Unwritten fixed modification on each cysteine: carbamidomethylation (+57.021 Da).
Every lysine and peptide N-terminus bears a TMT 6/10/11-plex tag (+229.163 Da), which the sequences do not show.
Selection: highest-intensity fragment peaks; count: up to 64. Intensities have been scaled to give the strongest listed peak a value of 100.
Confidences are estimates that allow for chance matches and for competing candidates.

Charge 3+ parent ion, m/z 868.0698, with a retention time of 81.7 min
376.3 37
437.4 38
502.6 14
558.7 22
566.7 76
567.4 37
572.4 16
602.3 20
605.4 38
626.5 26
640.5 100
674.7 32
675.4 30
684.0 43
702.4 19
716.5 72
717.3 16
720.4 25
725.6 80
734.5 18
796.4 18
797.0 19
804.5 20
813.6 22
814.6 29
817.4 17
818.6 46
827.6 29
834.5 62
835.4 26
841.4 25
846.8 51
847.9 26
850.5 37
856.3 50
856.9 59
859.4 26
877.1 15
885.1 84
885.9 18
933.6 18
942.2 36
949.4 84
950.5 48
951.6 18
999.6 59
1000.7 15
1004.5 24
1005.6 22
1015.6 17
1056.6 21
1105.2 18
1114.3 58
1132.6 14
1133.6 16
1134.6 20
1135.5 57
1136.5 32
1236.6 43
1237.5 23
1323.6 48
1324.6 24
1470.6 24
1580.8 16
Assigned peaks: 376.3 (y1 +K) | 605.4 (y3 +ND) | 720.4 (y4 +D) | 834.5 (y5 +N) | 949.4 (y6 +D) | 1135.5 (y7 +W) | 1236.6 (y8 +T) | 1323.6 (y9 +S) | 1470.6 (y10 +F) | 702.4 (b4) | 437.4 (b6^2+ +NG) | 1004.5 (b7 +M) | 1132.6 (b8 +Q) | 566.7 (b8^2+) | 640.5 (b9^2+ +F) | 684.0 (b10^2+ +S) | 734.5 (b11^2+ +T) | 827.6 (b12^2+ +W) | 885.1 (b13^2+ +D) | 942.2 (b14^2+ +N) | 999.6 (b15^2+ +D) | 1056.6 (b16^2+ +N) | 1114.3 (b17^2+ +D) | 817.4 (y5-17) | 818.6 (b12-18^2+) | 835.4 (y5 isotope) | 950.5 (y6 isotope) | 1136.5 (y7 isotope) | 1237.5 (y8 isotope) | 1324.6 (y9 isotope)
First choice: FTSHNGMQFSTWDNDNDK
ID confidence: secure, 99%
Modified residues: only the fixed ones
Precursor error: -3.2 ppm
Matched intensity: 57%
Cleavages seen: 13 of 17
Source protein: Fibrinogen gamma chain (FGG, P02679)
Organism: Homo sapiens
Order not fixed by the main ion series: F1-H4, N5-G6

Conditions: Taxon: Homo sapiens. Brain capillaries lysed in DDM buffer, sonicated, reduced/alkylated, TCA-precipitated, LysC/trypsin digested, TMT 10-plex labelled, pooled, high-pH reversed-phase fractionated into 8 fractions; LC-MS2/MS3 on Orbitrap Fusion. The sample was digested using trypsin. MS/MS on Orbitrap Fusion, fragmentation by CID. Fragment m/z values are accurate only to about 0.5.